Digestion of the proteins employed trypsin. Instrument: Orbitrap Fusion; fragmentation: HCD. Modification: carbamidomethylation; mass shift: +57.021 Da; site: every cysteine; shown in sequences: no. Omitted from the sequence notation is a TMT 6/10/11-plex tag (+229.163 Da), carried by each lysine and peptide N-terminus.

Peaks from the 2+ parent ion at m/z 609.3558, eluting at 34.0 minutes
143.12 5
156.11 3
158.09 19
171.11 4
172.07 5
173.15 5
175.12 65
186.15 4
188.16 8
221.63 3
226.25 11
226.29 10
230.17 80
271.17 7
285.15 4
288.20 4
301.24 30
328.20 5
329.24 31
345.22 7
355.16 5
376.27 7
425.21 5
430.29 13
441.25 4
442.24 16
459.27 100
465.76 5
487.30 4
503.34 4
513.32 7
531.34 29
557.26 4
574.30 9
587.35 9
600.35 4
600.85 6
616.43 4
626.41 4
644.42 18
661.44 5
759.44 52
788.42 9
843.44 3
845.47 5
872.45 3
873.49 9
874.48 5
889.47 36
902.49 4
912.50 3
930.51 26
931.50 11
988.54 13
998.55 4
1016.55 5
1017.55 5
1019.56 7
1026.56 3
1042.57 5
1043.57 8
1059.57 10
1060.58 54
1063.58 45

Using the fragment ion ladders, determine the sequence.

Given a precursor m/z of 609.3558 and a charge of 2+, the neutral mass equals 1216.697 Da.

y fragments, read from the C-terminus, starting with one water and one proton (19.018):
y1 175.12: +156.10 = R
y2 288.20: +113.08 = L/I
y3 345.22: +57.02 = G
y4 459.27: +114.05 = N
y5 574.30: +115.03 = D
y7 788.42: +214.12 = maybe L/I + T; order not shown
y8 889.47: +101.05 = T
MH+ exceeds the last y ion by 328.23, corresponding to V with the terminal +229.16

b ladder, read from the N-terminal end, beginning with a proton (1.007):
b1 329.24: +328.23 = V with the terminal +229.16
b2 430.29: +101.05 = T
b3 531.34: +101.05 = T
b4 644.42: +113.08 = L/I
b5 759.44: +115.02 = D
b6 873.49: +114.05 = N
b7 930.51: +57.02 = G
From: last b ion; to: whole peptide (MH+ - H2O); difference: 269.18 = maybe L/I + R; order not shown

The matched peptide reads VTTLDNGLR and has a calculated mass of 1216.698 Da. The masses do not tell L from I, so that choice is not read from the ladders.

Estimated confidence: high
Identified fragments: int. GL-CO (143.12), y(1)-NH3 (158.09), int. GL (171.11), int. NG (172.07), y(1) (175.12), tag ion (230.17), y(2)-NH3 (271.17), int. NGL (285.15), y(2) (288.20), a(1) (301.24), y(3)-NH3 (328.20), b(1) (329.24), y(3) (345.22), b(2) (430.29), y(4)-NH3 (442.24), y(4) (459.27), a(3) (503.34), b(3)-H2O (513.32), b(3) (531.34), y(5)-NH3 (557.26), y(5) (574.30), precursor-H2O²⁺ (600.35), a(4) (616.43), b(4)-H2O (626.41), b(4) (644.42), b(5) (759.44), y(7) (788.42), y(8)-NH3 (872.45), b(6) (873.49), y(8) (889.47), b(7)-H2O (912.50), b(7) (930.51), b(8)-NH3 (1026.56)